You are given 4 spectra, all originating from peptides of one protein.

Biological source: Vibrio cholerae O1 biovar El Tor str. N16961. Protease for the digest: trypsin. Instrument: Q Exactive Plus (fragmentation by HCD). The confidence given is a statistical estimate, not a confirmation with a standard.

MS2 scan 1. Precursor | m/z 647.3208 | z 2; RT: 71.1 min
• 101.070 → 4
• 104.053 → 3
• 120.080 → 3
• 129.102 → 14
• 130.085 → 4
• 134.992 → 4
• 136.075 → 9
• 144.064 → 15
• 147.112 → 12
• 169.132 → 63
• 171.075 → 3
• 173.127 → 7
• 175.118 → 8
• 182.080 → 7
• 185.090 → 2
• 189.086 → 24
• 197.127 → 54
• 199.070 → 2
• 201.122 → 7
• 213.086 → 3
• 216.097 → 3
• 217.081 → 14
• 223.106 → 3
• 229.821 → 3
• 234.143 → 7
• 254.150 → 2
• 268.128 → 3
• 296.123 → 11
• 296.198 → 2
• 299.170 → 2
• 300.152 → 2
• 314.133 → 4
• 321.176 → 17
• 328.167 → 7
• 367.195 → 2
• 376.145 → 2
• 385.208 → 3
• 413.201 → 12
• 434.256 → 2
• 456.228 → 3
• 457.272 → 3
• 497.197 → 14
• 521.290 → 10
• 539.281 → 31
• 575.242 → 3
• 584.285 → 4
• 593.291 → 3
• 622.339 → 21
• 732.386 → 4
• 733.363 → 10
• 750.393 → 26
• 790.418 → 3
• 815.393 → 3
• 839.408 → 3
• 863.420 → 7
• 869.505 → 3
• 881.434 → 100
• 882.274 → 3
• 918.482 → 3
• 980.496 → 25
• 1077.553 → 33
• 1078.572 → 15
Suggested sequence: DTPVMQTSISSK
P(correct): 99%
Peak identities: 147.112: y1 | 234.143: y2 | 321.176: y3 | 434.256: y4 | 521.290: y5 | 622.339: y6 | 750.393: y7 | 881.434: y8 | 980.496: y9 | 1077.553: y10 | 539.281: y10^2+ | 217.081: b2 | 314.133: b3 | 413.201: b4 | 129.102: y1-H2O | 130.085: y1-NH3 | 732.386: y7-H2O | 733.363: y7-NH3 | 863.420: y8-H2O | 199.070: b2-H2O | 296.123: b3-H2O | 189.086: a2 | 385.208: a4 | 169.132: int. PV-CO | 173.127: int. SI-CO | 197.127: int. PV | 201.122: int. SI | 328.167: int. PVM | 456.228: int. PVMQ | 101.070: imm. Q | 104.053: imm. M

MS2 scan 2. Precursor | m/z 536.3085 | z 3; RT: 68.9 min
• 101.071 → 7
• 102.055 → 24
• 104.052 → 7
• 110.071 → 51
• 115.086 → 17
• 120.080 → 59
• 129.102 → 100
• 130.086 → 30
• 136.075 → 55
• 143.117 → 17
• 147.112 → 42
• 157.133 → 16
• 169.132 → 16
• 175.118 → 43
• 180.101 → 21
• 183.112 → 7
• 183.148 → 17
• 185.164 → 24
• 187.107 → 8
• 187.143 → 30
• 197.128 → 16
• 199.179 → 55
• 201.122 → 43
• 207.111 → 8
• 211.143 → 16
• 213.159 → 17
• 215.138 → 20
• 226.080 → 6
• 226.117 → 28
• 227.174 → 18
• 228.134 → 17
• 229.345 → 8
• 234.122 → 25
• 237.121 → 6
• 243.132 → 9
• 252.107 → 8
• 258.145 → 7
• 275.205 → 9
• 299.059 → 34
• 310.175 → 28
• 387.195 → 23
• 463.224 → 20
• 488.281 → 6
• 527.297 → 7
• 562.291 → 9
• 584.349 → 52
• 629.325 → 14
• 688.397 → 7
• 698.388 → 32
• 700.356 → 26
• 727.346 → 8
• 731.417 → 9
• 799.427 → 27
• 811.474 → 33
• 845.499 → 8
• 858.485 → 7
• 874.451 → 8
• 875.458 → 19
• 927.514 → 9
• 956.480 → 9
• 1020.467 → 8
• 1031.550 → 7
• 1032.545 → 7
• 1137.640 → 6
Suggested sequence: IINEPIKVALEPDR
P(correct): 99%
Peak identities: 175.118: y1 | 387.195: y3 | 629.325: y5 | 700.356: y6 | 799.427: y7 | 927.514: y8 | 1137.640: y10 | 227.174: b2 | 199.179: a2 | 102.055: imm. E

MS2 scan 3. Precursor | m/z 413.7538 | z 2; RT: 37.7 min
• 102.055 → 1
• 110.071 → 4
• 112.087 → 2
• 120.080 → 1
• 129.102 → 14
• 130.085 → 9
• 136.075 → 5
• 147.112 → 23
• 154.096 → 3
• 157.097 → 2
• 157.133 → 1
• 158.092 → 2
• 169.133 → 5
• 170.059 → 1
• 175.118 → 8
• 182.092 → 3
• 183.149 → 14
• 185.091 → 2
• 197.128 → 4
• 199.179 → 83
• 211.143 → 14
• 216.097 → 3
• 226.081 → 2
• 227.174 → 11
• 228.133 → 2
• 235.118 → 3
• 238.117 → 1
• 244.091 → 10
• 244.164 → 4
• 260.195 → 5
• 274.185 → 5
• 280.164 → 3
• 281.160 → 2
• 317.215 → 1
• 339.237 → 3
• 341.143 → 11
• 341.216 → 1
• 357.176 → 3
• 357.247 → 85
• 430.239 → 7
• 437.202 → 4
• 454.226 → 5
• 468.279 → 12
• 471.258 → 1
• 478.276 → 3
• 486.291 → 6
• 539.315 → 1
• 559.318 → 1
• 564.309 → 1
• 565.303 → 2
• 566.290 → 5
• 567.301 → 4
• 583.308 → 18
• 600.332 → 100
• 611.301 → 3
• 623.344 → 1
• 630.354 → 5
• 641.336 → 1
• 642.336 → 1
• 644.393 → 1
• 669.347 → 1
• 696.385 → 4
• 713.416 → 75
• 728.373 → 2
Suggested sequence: IINEPIK
P(correct): 99%
Peak identities: 147.112: y1 | 260.195: y2 | 357.247: y3 | 486.291: y4 | 600.332: y5 | 713.416: y6 | 227.174: b2 | 341.216: b3 | 129.102: y1-H2O | 130.085: y1-NH3 | 339.237: y3-H2O | 468.279: y4-H2O | 583.308: y5-NH3 | 696.385: y6-NH3 | 199.179: a2 | 183.149: int. PI-CO | 211.143: int. PI | 216.097: int. NE-CO | 226.081: int. NE-H2O | 228.133: int. IN | 244.091: int. NE | 341.143: int. NEP | 357.176: int. INE | 454.226: int. INEP | 102.055: imm. E

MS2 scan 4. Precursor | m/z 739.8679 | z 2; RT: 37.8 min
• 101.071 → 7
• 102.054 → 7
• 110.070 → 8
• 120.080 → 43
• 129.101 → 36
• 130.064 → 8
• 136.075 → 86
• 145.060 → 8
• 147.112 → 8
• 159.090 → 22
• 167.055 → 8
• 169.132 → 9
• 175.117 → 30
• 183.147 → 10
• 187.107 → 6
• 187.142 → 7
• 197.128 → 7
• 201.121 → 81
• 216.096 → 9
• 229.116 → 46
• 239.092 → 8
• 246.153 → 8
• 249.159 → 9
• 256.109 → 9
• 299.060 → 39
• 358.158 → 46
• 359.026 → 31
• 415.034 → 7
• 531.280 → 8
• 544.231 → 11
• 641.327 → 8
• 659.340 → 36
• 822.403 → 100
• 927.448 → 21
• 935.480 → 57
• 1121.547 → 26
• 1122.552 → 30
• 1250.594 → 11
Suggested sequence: DIEWLYQQVER
P(correct): 99%
Peak identities: 175.117: y1 | 531.280: y4 | 659.340: y5 | 822.403: y6 | 935.480: y7 | 1121.547: y8 | 1250.594: y9 | 229.116: b2 | 358.158: b3 | 544.231: b4 | 641.327: y5-H2O | 201.121: a2 | 101.071: imm. Q | 102.054: imm. E | 136.075: imm. Y | 159.090: imm. W | 1122.552: y8 isotope

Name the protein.
Uncharacterized protein (VC_A0058, Q9KNA7).

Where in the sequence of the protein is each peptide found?
DTPVMQTSISSK (127-138), DIEWLYQQVER (213-223), IINEPIK (229-235), IINEPIKVALEPDR (229-242).

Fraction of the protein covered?
In residues: 37 of 306, or 12%.